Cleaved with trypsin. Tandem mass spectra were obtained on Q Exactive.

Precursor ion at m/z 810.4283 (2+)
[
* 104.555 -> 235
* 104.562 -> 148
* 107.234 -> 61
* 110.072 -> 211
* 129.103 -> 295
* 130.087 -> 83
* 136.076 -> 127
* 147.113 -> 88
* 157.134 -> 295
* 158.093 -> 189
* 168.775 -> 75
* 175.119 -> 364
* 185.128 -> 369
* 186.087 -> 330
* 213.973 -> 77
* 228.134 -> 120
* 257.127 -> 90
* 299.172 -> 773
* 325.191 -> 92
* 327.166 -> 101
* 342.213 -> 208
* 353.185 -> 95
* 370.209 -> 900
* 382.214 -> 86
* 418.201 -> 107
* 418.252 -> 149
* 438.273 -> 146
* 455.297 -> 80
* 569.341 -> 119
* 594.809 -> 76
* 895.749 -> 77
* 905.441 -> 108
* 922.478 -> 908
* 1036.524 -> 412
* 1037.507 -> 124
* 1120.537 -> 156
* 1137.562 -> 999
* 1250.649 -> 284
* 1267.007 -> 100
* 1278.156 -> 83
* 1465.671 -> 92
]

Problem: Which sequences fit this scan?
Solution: ALNAITNPGTNSYKR (0.99)

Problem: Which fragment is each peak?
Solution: imm. Y at 136.08, a2+ at 157.13, y1-NH3+ at 158.09, y1+ at 175.12, b2+ at 185.13, internal NA at 186.09, internal LN at 228.13, b3+ at 299.17, a4+ at 342.21, b4-NH3+ at 353.19, b4+ at 370.21, y8-NH3+ at 905.44, y8+ at 922.48, y9+ at 1036.52, y10-NH3+ at 1120.54, y10+ at 1137.56, y11+ at 1250.65

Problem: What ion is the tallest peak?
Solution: That's y10+ at m/z 1137.562, in other words the last 10 residues (TNPGTNSYKR), charge 1+.

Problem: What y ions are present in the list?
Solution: y1, y8, y9, y10 and y11.

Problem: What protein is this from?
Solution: Glutamine synthetase (glnA, A0ABR4RK06), residues 309 to 323.